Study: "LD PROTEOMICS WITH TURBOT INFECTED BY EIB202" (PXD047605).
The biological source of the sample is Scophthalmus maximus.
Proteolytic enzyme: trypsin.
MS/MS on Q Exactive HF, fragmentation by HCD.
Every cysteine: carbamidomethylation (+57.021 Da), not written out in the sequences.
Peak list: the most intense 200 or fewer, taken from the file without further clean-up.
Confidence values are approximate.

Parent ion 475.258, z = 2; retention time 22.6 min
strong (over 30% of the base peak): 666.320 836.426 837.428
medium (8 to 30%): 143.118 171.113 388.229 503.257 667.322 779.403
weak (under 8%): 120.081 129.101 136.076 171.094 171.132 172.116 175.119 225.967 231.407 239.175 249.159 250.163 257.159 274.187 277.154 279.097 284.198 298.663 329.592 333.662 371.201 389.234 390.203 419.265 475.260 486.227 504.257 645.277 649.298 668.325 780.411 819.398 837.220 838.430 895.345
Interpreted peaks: [(175.119, "y1 +R"), (274.187, "y2 +V"), (388.229, "y3 +N"), (503.257, "y4 +D"), (666.320, "y5 +Y"), (333.662, "y5^2"), (779.403, "y6 +L"), (390.203, "y6^2"), (836.426, "y7 +G"), (171.113, "b2 +IG"), (284.198, "b3 +L"), (257.159, "y2-NH3"), (371.201, "y3-NH3"), (486.227, "y4-NH3"), (649.298, "y5-NH3"), (819.398, "y7-NH3"), (143.118, "a2"), (475.260, "parent^2"), (249.159, "internal LY-CO"), (277.154, "internal LY"), (279.097, "internal YD"), (136.076, "Imm-Y"), (172.116, "b2 M+1"), (250.163, "internal LY-CO M+1"), (389.234, "y3 M+1"), (504.257, "y4 M+1"), (667.322, "y5 M+1"), (668.325, "y5 M+2"), (780.411, "y6 M+1"), (837.428, "y7 M+1"), (838.430, "y7 M+2")]
Proposed peptide: IGLYDNVR
Reliability: firm
Modified residues: none
Calculated monoisotopic mass: 948.5029 Da
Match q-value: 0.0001
Precursor neutral mass: 948.501 Da